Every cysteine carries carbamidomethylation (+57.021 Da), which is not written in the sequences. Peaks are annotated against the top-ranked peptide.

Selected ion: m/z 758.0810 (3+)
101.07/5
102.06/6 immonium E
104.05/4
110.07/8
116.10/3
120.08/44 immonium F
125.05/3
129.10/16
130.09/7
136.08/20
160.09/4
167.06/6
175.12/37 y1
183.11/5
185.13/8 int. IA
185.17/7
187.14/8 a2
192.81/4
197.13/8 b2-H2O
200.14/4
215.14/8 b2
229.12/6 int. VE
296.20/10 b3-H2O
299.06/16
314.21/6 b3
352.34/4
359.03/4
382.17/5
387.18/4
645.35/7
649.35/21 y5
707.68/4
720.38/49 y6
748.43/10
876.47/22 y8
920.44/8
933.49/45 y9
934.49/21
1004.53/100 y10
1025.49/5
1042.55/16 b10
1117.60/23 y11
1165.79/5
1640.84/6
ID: ITVLGDTVENIIAGGVANFVNR, probability 90%
Modified residues: none | Elemental formula: C100H166N28O32 | Error: -0.5 ppm | Intensity explained: 68% | Bonds covered: 10 of 21 | Organism: Trypanosoma brucei | Measured neutral mass: 2271.221 Da | Stretches of unproven order: I1-T2, L4-N10, G15-V16, N18-N21

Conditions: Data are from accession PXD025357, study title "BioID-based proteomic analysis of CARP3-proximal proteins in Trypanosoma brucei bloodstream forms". The sample analysed here came from Trypanosoma brucei. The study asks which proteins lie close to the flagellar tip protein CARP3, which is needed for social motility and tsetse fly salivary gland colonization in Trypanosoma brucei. The sample: material: cells; time: bloodstream form. The protease here was trypsin. The mass spectrometer was Q Exactive. Fragment peaks have been charge-reduced to 1+ wherever their charge could be determined.